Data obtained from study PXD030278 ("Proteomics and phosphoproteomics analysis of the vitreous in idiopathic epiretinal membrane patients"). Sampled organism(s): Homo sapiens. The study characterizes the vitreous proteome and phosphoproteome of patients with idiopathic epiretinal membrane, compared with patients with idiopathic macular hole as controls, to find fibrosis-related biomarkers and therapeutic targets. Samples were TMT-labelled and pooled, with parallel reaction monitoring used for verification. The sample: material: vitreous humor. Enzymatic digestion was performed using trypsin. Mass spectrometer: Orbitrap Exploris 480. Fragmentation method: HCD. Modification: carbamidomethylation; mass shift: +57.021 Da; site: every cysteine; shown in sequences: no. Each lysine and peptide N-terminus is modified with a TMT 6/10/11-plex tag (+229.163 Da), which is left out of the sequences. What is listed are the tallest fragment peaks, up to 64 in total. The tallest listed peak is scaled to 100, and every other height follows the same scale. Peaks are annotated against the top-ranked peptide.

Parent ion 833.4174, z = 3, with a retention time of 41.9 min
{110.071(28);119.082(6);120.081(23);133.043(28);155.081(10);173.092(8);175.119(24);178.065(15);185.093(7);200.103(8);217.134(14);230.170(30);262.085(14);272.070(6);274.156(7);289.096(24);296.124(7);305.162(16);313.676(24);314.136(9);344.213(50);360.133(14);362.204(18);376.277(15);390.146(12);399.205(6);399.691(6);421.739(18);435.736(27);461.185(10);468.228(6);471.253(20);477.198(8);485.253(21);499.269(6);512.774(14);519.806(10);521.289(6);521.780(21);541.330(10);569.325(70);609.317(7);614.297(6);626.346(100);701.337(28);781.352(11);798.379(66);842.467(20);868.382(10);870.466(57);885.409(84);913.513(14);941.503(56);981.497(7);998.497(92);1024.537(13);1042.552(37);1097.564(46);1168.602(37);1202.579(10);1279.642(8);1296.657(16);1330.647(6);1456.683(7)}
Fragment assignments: 175.119 -> y1+ +R | 485.253 -> y3+ +YF | 614.297 -> y4+ +E | 798.379 -> y6+ +PS | 399.691 -> y6++ | 885.409 -> y7+ +S | 998.497 -> y8+ +L | 1097.564 -> y9+ +V | 1168.602 -> y10+ +A | 1296.657 -> y11+ +Q | 1456.683 -> y12+ +C | 344.213 -> b1+ +N | 569.325 -> b3+ +PQ | 626.346 -> b4+ +G | 870.466 -> b6+ +PF | 941.503 -> b7+ +A | 1042.552 -> b8+ +T | 1202.579 -> b9+ +C | 1330.647 -> b10+ +Q | 305.162 -> y2-NH3+ | 468.228 -> y3-NH3+ | 781.352 -> y6-NH3+ | 868.382 -> y7-NH3+ | 1279.642 -> y11-NH3+ | 609.317 -> b4-NH3+ | 1024.537 -> b8-H2O+ | 541.330 -> a3+ | 842.467 -> a6+ | 913.513 -> a7+ | 155.081 -> internal GP | 173.092 -> internal AT | 185.093 -> internal SP | 200.103 -> internal QA | 262.085 -> internal TC | 289.096 -> internal CQ | 296.124 -> internal PSE-H2O | 314.136 -> internal PSE | 360.133 -> internal CQA | 390.146 -> internal TCQ | 461.185 -> internal ATCQ | 477.198 -> internal PSEY | 120.081 -> Imm-F | 133.043 -> Imm-C(cam) | 230.170 -> cleaved tag
Suggested sequence: NPQGPFATCQAVLSPSEYFR
Posterior probability: 99%
Could also be: none close
Elemental formula: C109[13C]4H169N28[15N]O33S
Monoisotopic mass: 2497.2263 Da
Intensity explained: 79%
Bond coverage: 15 of 19
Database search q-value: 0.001
From protein: IgGFc-binding protein (FCGBP, Q9Y6R7)
Precursor neutral mass: 2497.230 Da